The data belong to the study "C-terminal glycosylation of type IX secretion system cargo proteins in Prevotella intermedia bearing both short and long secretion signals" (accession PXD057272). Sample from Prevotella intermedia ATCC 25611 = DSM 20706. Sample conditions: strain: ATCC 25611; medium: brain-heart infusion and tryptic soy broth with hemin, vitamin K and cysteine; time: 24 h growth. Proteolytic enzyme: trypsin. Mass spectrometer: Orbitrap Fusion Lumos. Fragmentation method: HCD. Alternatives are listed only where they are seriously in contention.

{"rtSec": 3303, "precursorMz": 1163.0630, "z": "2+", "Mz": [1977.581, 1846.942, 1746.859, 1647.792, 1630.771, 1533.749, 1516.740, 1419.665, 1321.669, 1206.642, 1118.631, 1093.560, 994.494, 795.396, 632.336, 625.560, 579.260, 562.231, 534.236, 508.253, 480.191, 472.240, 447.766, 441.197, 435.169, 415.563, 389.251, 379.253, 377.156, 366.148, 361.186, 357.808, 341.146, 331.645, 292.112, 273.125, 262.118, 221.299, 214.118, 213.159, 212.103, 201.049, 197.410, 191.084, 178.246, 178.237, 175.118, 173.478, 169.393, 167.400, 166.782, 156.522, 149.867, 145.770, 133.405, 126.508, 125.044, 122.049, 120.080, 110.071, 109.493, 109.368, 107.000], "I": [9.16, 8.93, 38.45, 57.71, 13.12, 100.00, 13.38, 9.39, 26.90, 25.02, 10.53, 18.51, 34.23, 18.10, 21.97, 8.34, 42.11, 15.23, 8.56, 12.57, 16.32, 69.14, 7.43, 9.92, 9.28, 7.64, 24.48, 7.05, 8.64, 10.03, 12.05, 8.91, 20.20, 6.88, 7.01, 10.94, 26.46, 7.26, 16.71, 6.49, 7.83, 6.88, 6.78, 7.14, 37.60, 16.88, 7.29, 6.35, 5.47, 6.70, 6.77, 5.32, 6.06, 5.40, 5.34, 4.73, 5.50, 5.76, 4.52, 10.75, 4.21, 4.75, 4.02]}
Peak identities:
y14 1533.749
y15 1647.792
b5 579.260
y16 1746.859
y9 994.494
y12 1321.669
int FN 262.118
y11 1206.642
y3 389.251
y6 632.336
y10 1093.560
y7 795.396
int NV 214.118
b4 480.191
b5-NH3 562.231
y15-NH3 1630.771
int FNV 361.186
b3 366.148
int PDDI 441.197
y13-NH3 1419.665
int NP 212.103
y1 175.118
a2 191.084
int IV 213.159
F immonium 120.080
Match: SMFNVVNPDDIVAQYGADTLR
How sure: secure
Competing matches: -
Monoisotopic mass: 2324.1107 Da
Precursor error: +0.3 ppm
Explained intensity: 59%
Bond coverage: 13 of 20
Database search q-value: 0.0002
Protein match: Leucine--tRNA ligase (leuS, A0A2M8MBA4)
Residues: 731-751
Species: Prevotella intermedia
Neutral mass: 2324.111 Da